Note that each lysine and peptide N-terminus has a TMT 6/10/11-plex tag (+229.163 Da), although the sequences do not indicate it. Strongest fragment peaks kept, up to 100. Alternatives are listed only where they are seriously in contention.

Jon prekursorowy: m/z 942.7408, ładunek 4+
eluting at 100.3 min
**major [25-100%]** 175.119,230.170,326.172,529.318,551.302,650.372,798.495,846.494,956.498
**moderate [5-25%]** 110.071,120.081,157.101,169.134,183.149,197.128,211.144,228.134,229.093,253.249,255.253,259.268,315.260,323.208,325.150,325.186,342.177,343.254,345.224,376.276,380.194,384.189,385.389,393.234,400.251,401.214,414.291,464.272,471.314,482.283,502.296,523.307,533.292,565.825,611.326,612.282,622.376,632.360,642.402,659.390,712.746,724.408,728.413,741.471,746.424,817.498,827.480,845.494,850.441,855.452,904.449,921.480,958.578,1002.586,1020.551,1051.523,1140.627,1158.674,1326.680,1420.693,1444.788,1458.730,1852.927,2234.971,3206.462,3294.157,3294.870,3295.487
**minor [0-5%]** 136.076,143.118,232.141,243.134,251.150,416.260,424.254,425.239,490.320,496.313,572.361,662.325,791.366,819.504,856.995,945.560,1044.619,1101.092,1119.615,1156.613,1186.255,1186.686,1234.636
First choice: YASVPVINGLTDYNHPVQIMADALTMIEHIGR (prob. 90%)
Mods: only the fixed ones; Formula: C165[13C]4H268N43[15N]O49S2; Organism: Pisum sativum
Ion assignments: 650.372 [b4], 846.494 [b6], 551.302 [b3], 175.119 [y1], 230.170 [whole tag], 956.498 [y8], 110.071 [imm(H)], 724.408 [y6], 482.283 [y4], 622.376 [a4], 632.360 [b4-H2O], 325.186 [int(PVQ)], 1140.627 [y10], 611.326 [y5], 533.292 [b3-H2O], 464.272 [b2], 345.224 [y3], 393.234 [b1], 1326.680 [y12], 380.194 [int(IEH)], 855.452 [y7], 523.307 [a3], 136.076 [imm(Y)], 232.141 [y2], 424.254 [int(PVIN)]

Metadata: The biological material was derived from Lathyrus oleraceus subsp. oleraceus. The sample: material: seed protein isolate. The protein sample was treated with trypsin for digestion. Acquired on Q Exactive.